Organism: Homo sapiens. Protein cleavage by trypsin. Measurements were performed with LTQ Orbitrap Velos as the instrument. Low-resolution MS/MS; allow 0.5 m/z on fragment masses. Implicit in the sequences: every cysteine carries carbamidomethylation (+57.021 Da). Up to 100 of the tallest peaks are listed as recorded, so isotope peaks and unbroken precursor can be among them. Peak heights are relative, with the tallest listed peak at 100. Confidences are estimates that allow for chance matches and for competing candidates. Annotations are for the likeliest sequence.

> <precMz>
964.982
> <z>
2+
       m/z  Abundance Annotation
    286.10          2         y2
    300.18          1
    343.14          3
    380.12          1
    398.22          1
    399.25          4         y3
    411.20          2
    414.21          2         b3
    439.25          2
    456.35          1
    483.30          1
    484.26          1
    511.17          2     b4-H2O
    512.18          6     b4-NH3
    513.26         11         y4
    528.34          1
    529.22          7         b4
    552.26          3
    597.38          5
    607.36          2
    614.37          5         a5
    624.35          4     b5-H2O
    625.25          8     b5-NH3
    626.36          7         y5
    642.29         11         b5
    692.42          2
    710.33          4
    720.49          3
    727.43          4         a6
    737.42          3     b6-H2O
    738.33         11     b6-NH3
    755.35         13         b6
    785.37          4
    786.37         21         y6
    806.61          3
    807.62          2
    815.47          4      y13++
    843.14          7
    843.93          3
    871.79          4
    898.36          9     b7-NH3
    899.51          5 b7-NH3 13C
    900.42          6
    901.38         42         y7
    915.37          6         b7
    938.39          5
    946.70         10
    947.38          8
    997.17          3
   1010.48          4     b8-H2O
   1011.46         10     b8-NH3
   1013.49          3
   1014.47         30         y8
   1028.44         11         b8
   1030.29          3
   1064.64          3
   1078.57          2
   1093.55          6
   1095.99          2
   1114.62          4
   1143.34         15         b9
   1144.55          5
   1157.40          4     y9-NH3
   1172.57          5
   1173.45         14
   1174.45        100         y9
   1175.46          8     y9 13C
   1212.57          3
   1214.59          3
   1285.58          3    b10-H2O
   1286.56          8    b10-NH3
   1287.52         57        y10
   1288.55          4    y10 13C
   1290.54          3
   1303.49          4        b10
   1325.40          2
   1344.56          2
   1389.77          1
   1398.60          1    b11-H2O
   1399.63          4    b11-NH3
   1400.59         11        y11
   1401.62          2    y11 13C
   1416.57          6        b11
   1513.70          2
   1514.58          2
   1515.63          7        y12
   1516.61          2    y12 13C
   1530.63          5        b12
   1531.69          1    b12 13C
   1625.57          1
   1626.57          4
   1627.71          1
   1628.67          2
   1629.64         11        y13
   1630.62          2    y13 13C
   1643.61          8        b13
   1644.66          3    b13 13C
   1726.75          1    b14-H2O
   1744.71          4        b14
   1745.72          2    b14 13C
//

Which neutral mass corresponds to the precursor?
It comes to 1927.949 Da, via (m/z − 1.00728) × 2.

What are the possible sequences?
WLNDLLCLDCLNITR[Label:13C(6)15N(4)] (99%)

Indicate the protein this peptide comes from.
RNA cytidine acetyltransferase (NAT10, Q9H0A0), residues 480 to 494.

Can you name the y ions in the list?
y2, y3, y4, y5, y6, y7, y8, y9, y10, y11, y12 and y13.

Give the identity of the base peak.
The signal at m/z 1174.45 is annotated y9: the last 9 residues (CLDCLNITR), charge 1+.

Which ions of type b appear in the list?
b3, b4, b5, b6, b7, b8, b9, b10, b11, b12, b13 and b14.